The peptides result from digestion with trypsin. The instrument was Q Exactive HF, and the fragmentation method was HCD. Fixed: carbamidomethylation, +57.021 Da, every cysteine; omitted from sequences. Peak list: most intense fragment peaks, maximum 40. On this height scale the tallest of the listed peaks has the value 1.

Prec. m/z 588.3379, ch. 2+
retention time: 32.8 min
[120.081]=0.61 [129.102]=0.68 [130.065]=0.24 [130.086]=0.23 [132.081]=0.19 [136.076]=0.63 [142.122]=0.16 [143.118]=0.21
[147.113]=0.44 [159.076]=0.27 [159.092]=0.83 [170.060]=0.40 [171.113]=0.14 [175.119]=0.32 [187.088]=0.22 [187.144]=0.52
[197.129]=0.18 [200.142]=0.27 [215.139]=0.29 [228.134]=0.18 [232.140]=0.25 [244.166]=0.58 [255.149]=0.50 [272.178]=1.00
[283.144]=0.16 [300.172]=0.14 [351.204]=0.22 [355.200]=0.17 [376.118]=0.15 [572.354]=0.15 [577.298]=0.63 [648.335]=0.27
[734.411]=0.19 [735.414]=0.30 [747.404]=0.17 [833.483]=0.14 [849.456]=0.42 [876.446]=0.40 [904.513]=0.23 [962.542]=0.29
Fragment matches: 147.11 (y1 +K), 244.17 (y2 +P), 734.41 (y6), 833.48 (y7 +V), 904.51 (y8 +A), 159.08 (b2 +TG), 129.10 (y1-H2O), 130.09 (y1-NH3), 355.20 (y3-H2O), 120.08 (imm. F)
Matches:
  TGIAVTFIEPK (confidence 0.99)
PTMs: none
Formula: C55H90N12O16
Calculated monoisotopic mass: 1174.6598 Da
Precursor error: +1.3 ppm
Backbone bonds with an ion: 6 of 10
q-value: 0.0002
Observed mass: 1174.661 Da
Order taken from the database: T1-G2, T6-E9